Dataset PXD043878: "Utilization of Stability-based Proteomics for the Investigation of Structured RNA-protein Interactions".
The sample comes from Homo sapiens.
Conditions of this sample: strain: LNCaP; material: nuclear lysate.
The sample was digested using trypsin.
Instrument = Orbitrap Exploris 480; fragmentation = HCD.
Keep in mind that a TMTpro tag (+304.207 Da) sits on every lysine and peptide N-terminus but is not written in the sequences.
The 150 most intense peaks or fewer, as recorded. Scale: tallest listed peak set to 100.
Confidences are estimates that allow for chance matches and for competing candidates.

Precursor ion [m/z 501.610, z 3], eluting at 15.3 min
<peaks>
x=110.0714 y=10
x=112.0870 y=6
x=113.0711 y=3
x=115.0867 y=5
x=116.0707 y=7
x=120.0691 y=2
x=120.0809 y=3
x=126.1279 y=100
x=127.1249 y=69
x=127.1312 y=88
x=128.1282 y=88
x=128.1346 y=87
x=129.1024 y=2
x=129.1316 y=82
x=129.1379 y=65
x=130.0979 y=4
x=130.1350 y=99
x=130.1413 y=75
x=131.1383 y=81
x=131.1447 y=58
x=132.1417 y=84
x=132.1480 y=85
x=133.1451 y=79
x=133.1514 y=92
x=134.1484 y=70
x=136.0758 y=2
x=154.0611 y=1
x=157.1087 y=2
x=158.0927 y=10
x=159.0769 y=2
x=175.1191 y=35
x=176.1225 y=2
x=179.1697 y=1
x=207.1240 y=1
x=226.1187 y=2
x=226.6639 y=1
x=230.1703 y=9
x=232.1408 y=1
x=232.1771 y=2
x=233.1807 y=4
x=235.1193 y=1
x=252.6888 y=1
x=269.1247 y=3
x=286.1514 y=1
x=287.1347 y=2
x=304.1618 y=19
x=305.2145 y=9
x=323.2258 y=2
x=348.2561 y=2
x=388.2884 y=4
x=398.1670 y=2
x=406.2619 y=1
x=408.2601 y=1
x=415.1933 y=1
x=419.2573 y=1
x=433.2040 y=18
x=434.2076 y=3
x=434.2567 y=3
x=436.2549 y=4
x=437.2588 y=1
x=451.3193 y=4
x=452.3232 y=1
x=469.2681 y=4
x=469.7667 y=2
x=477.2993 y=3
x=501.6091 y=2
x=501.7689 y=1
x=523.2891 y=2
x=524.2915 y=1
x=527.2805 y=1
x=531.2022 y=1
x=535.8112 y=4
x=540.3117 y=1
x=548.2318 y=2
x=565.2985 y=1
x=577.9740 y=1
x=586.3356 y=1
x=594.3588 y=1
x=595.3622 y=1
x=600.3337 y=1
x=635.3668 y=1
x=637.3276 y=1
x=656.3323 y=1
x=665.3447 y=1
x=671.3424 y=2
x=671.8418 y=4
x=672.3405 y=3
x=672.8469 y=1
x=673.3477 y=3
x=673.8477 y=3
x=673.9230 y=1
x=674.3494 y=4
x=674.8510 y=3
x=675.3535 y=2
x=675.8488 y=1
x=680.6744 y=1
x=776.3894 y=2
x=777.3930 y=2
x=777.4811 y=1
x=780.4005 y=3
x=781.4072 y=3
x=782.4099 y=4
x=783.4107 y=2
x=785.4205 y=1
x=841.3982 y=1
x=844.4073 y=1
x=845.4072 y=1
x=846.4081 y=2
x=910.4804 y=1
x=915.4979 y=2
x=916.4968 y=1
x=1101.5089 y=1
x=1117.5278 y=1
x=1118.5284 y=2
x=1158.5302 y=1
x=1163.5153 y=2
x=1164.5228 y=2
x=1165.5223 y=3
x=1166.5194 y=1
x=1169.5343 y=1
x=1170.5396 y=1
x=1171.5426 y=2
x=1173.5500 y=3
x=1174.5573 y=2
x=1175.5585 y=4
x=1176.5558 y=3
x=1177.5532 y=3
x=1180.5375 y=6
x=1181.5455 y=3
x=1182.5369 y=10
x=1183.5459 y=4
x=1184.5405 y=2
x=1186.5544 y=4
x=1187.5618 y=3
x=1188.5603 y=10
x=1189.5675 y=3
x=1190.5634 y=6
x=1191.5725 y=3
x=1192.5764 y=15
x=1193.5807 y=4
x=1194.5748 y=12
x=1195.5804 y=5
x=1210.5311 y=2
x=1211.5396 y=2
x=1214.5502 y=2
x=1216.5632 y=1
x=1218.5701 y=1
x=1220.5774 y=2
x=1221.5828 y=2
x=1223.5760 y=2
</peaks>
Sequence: MSKDEER [high, 99%]
Modified residues: only the fixed ones; Elemental formula: C50[13C]14H109N13[15N]4O21S; Calculated mass: 1501.8056 Da; Intensity explained: 83%; Bonds covered: 6 of 6; Measured neutral mass: 1501.808 Da; Stretches of unproven order: none
Peaks accounted for: 112.0870 imm(R-NH3), 126.1279 reporter, 127.1249 reporter, 127.1312 reporter, 128.1282 reporter, 128.1346 reporter, 129.1316 reporter, 129.1379 reporter, 130.1350 reporter, 130.1413 reporter, 131.1383 reporter, 131.1447 reporter, 132.1417 reporter, 132.1480 reporter, 133.1451 reporter, 133.1514 reporter, 134.1484 reporter, 157.1087 y_1-H2O, 158.0927 y_1-NH3, 175.1191 y_1, 176.1225 y_1 iso1, 286.1514 y_2-H2O, 287.1347 y_2-NH3, 304.1618 y_2, 305.2145 whole tag, 408.2601 a_1, 415.1933 y_3-H2O, 433.2040 y_3, 434.2076 y_3 iso1, 436.2549 b_1, 437.2588 b_1 iso1, 501.6091 p+++, 523.2891 b_2, 524.2915 b_2 iso1, 531.2022 y_4-NH3, 535.8112 b_4++, 548.2318 y_4, 600.3337 b_5++, 635.3668 internal-SKD